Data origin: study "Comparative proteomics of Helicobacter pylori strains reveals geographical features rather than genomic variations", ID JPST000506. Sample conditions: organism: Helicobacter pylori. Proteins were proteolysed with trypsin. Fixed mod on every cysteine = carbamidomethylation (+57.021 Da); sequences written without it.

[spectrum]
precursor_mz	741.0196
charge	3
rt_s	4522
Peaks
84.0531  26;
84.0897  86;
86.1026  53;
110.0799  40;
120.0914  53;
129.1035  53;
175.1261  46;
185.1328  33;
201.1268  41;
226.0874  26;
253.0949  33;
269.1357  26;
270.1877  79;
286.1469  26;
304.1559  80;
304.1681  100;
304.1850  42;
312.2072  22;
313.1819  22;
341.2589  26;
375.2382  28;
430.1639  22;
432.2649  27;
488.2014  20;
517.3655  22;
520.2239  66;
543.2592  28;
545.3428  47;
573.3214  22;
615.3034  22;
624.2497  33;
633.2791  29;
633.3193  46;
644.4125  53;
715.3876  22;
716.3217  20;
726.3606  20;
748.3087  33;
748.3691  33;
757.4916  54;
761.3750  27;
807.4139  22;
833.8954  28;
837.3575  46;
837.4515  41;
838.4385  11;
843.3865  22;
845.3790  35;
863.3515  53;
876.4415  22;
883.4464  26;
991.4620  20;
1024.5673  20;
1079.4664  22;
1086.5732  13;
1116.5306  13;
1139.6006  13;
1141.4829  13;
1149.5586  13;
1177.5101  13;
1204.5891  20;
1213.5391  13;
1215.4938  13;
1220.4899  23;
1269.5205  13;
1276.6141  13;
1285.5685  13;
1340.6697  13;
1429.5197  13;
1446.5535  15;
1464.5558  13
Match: KFVGLVIDEDNQDDLTDER
Estimated probability: 0.99
Alternatives: none
Modified residues: none | Calculated mass: 2220.0546 Da | Mass error: -7.9 ppm | Explained intensity: 34% | Cleavages seen: 12 of 18 | Species: Helicobacter pylori | Measured neutral mass: 2220.037 Da | Peptide ends: one end was not made by the enzyme | Stretches of unproven order: K1-V3, D8-E9, D10-N11, T16-D17, E18-R19
Peak labels:
* 286.15 = y2-H2O+
* 304.16 = y2+
* 304.17 = internal FVG
* 375.24 = b3+
* 432.26 = b4+
* 520.22 = y4+
* 545.34 = b5+
* 615.30 = y5-H2O+
* 633.32 = y5+
* 644.41 = b6+
* 748.37 = y6+
* 757.49 = b7+
* 845.38 = y7-H2O+
* 863.35 = y7+
* 991.46 = y8+
* 1220.49 = y10+
* 1340.67 = b12-H2O+
* 1446.55 = y12-H2O+
* 1464.56 = y12+